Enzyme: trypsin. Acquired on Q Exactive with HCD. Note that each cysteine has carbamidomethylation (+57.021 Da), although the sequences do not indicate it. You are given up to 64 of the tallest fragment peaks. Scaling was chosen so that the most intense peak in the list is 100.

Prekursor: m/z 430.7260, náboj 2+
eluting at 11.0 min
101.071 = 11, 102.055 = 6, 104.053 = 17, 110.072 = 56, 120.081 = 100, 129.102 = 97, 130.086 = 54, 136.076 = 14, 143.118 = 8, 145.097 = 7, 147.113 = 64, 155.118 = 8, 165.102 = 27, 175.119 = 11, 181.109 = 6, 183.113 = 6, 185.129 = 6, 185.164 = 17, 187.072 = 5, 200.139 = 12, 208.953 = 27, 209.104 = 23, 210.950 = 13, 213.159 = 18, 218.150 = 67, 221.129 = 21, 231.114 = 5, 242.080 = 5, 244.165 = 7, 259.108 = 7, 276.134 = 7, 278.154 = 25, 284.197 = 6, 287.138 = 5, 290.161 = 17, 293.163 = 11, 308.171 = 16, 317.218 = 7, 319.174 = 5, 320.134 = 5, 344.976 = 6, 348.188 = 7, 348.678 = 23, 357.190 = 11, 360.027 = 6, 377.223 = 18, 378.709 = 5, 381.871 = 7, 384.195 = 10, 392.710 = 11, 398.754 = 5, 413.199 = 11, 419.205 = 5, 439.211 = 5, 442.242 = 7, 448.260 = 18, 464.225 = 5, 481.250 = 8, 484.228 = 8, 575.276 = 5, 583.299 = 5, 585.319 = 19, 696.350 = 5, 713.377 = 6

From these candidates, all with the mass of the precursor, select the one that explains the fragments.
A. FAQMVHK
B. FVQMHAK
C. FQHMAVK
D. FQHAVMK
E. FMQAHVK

D

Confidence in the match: confident, 99%
Peak labels:
| m/z | ion |
|---|---|
| 101.071 | Q immonium |
| 104.053 | M immonium |
| 110.072 | H immonium |
| 120.081 | F immonium |
| 129.102 | y1-H2O |
| 130.086 | y1-NH3 |
| 147.113 | y1 |
| 181.109 | int(HA-CO) |
| 209.104 | int(HA) |
| 231.114 | int(VM) |
| 259.108 | b2-NH3 |
| 276.134 | b2 |
| 278.154 | y2 |
| 293.163 | y5 2+ |
| 308.171 | int(HAV) |
| 348.678 | y6-NH3 2+ |
| 357.190 | y6 2+ |
| 377.223 | y3 |
| 413.199 | b3 |
| 439.211 | int(HAVM) |
| 448.260 | y4 |
| 484.228 | b4 |
| 583.299 | b5 |
| 585.319 | y5 |
| 696.350 | y6-NH3 |
| 713.377 | y6 |